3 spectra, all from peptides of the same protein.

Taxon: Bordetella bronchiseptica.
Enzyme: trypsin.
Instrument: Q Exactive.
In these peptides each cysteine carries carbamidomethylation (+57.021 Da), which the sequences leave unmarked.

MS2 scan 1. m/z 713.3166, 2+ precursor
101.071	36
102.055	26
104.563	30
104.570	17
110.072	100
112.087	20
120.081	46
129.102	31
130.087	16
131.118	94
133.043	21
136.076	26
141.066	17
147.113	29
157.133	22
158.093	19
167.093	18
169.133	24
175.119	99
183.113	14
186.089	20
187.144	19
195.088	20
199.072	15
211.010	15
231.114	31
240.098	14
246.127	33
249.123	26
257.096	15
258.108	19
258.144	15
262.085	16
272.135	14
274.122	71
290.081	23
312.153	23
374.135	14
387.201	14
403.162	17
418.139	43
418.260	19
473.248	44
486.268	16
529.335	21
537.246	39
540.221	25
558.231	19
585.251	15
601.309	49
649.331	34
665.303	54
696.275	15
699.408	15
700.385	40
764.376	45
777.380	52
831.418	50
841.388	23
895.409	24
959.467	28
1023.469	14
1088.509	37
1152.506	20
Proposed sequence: LCEQMVQGGTM(+15.99)R
Match probability: 0.99
Fragment matches:
101.071  immonium Q
102.055  immonium E
112.087  immonium R-NH3
133.043  immonium C(cam)
158.093  y1-NH3
175.119  y1
246.127  a2
274.122  b2
403.162  b3
418.139  internal CEQ
473.248  y5-CH4SO
537.246  y5
601.309  y6-CH4SO
665.303  y6
764.376  y7
831.418  y8-CH4SO
895.409  y8
959.467  y9-CH4SO
1023.469  y9
1088.509  y10-CH4SO
1152.506  y10

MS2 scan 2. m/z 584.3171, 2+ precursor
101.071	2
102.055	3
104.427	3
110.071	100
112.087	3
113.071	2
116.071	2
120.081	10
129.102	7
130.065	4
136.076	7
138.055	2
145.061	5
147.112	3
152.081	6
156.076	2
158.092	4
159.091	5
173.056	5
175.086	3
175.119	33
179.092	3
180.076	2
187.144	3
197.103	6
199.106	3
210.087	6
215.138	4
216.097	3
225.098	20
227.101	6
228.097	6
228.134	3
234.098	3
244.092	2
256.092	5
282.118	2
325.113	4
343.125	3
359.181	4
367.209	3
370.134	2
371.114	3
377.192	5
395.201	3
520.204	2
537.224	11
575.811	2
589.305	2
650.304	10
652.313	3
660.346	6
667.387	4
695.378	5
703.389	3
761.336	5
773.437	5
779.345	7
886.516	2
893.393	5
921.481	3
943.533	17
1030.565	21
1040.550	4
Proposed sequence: HSGLIAWVER
Match probability: 0.99
Fragment matches:
102.055  immonium E
110.071  immonium H
112.087  immonium R-NH3
145.061  internal SG
158.092  y1-NH3
159.091  immonium W
175.119  y1
197.103  a2
225.098  b2
282.118  b3
367.209  a4
377.192  b4-H2O
395.201  b4
575.811  precursor-NH3^2
589.305  y4
660.346  y5
773.437  y6
886.516  y7
943.533  y8
1030.565  y9

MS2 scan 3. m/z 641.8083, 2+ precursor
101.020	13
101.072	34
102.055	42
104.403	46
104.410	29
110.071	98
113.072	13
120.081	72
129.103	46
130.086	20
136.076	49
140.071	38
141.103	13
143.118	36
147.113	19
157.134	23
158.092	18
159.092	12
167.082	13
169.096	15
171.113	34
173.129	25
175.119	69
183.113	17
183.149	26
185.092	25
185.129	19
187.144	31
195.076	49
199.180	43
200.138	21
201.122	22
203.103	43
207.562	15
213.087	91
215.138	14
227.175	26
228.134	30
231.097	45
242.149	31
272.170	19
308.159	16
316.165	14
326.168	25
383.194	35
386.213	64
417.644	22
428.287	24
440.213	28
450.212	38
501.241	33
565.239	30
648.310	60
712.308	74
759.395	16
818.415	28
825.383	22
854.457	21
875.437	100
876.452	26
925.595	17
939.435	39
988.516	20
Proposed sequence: ETLGGLFDGAM(+15.99)R
Match probability: 0.99
Fragment matches:
102.055  a1
120.081  immonium F
158.092  y1-NH3
175.119  y1
203.103  a2
213.087  b2-H2O
228.134  internal LGG
231.097  b2
326.168  b3-H2O
383.194  b4-H2O
386.213  y4-CH4SO
440.213  b5-H2O
450.212  y4
501.241  y5-CH4SO
565.239  y5
648.310  y6-CH4SO
712.308  y6
818.415  y8-CH4SO
875.437  y9-CH4SO
939.435  y9
988.516  y10-CH4SO

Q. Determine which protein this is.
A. Phosphoenolpyruvate carboxykinase [GTP] (pckG, Q7WJQ9).

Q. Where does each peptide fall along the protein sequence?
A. HSGLIAWVER (20-29), LCEQMVQGGTMR (52-63), ETLGGLFDGAMR (114-125).

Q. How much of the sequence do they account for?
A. In residues: 34 of 618, or 6%.